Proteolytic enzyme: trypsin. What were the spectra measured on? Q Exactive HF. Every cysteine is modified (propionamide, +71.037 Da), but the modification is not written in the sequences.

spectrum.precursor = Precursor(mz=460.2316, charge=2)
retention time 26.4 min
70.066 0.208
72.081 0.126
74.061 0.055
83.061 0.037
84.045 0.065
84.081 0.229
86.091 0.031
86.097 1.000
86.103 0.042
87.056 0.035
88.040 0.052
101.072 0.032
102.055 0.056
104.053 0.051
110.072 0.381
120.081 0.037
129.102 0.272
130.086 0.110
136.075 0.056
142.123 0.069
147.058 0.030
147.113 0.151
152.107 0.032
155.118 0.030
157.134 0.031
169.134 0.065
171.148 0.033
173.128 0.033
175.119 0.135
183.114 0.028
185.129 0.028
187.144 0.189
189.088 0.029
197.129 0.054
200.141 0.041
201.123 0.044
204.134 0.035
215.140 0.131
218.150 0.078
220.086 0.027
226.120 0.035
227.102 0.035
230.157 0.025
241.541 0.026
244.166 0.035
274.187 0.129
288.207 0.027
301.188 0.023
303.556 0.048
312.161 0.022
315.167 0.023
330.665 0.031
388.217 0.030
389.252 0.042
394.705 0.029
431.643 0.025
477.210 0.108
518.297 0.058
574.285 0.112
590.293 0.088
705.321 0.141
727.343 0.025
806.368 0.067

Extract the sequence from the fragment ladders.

The precursor appears at m/z 460.2316 with charge 2+; its neutral mass is 918.449 Da.

y ions read from the C-terminal end; the starting point is water plus a proton (19.018):
y1 147.113: +128.095 = K
y2 244.166: +97.053 = P
y3 301.188: +57.022 = G
y4 388.217: +87.029 = S
y 574.285: +186.068 = a gap consistent with W, or A + D, or E + G
y 705.321: +131.036 = M
y 806.368: +101.047 = T
From the end of the y ladder to the whole peptide (MH+): 113.09 = L/I

The steps fix LTM<gap 186.068>SGPK, where a mass stands for residues that they leave open. Mass does not tell L from I, so L stands for either.

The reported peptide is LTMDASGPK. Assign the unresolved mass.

186.068 Da is DA, whose residues add up to 186.064.
Total: 918.448 Da calculated, 918.449 Da from the precursor.

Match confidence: 99%
Fragment assignments: [(70.066, "Imm-P"), (74.061, "Imm-T"), (84.081, "Imm-K-NH3"), (86.097, "Imm-L/I"), (88.040, "Imm-D"), (104.053, "Imm-M"), (129.102, "y1-H2O"), (130.086, "y1-NH3"), (147.113, "y1"), (187.144, "a2"), (197.129, "b2-H2O"), (215.140, "b2"), (244.166, "y2"), (301.188, "y3"), (388.217, "y4"), (574.285, "y6"), (705.321, "y7"), (806.368, "y8")]